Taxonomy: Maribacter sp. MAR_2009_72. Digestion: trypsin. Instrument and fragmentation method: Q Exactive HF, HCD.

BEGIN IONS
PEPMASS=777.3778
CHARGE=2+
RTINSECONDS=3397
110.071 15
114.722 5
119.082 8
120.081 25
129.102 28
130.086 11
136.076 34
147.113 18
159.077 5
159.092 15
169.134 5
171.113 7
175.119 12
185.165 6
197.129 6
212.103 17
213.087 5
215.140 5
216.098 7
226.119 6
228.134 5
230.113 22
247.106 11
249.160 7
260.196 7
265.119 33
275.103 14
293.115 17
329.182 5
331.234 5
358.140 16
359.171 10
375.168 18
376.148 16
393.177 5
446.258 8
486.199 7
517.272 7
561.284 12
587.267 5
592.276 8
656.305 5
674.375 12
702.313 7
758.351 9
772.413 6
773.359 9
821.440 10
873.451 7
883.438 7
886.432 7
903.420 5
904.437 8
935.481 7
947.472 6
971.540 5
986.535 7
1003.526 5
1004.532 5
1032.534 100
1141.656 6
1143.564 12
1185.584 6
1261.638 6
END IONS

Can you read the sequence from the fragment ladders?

Precursor: m/z 777.3778; charge: 2+; neutral mass: 1552.741 Da.

y ions, from the C-terminus, starting at water plus a proton (19.018):
y1 147.113: +128.095 = K
y2 260.196: +113.083 = L/I
y3 331.234: +71.038 = A
y4 446.258: +115.024 = D
y5 561.284: +115.026 = D
y6 674.375: +113.091 = L/I
y7 821.440: +147.065 = F
y8 935.481: +114.041 = N
y9 1032.534: +97.053 = P
y11 1261.638: +229.104 = a gap, perhaps Q + T
Remainder from the last y ion to MH+: 292.11 = a gap, perhaps E + Y

From these steps alone: <gap 292.11><gap 229.104>PNFLDDALK. L = Leu or Ile.

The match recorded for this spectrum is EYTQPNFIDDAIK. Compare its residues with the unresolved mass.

EY accounts for the 292.11 gap (calc. 292.106).
TQ accounts for the 229.104 gap (calc. 229.106).
The peptide's calculated mass is 1552.741 Da.

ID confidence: 99%
Ion assignments: [(120.081, "F immonium"), (129.102, "y1-H2O"), (130.086, "y1-NH3"), (136.076, "Y immonium"), (147.113, "y1"), (212.103, "internal PN"), (226.119, "internal QP"), (230.113, "internal TQ"), (260.196, "y2"), (265.119, "a2"), (275.103, "b2-H2O"), (293.115, "b2"), (329.182, "y6-NH3 2+"), (331.234, "y3"), (359.171, "internal PNF"), (375.168, "internal YTQ-H2O"), (376.148, "b3-H2O"), (393.177, "internal YTQ"), (446.258, "y4"), (561.284, "y5"), (674.375, "y6"), (821.440, "y7"), (935.481, "y8"), (1032.534, "y9"), (1143.564, "y10-NH3"), (1261.638, "y11")]